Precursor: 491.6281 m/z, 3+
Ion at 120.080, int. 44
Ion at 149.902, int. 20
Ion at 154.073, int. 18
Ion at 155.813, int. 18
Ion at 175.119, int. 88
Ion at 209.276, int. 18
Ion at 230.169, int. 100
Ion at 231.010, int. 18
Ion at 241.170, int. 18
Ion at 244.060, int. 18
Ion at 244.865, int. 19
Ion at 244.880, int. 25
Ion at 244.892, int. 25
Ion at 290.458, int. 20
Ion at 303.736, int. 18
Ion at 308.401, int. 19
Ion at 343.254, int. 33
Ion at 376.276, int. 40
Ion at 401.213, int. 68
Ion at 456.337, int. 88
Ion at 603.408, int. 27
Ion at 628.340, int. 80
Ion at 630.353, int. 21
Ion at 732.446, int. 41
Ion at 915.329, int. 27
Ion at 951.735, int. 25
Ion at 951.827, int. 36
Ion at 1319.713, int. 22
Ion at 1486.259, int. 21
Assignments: 175.119 -> y1, 401.213 -> y3, 628.340 -> y6, 343.254 -> b1, 456.337 -> b2, 603.408 -> b3, 732.446 -> b4, 120.080 -> imm. F, 230.169 -> intact tag
Ranked matches: {"[TMT6plex]-LLFELGGIPER": 0.99}
Mods: a TMT 6/10/11-plex tag on the N-terminus | Formula: C66[13C]4H114N15[15N]O18 | Calculated mass: 1471.8602 Da | Precursor error: +1.6 ppm | Intensity explained: 56% | Observed mass: 1471.862 Da | Order not shown by the fragments: G6-I8, P9-E10

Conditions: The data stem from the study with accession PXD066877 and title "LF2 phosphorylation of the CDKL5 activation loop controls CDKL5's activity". Taxon: Chlamydomonas reinhardtii. Digestion protease: trypsin. Fragmentation was carried out by HCD.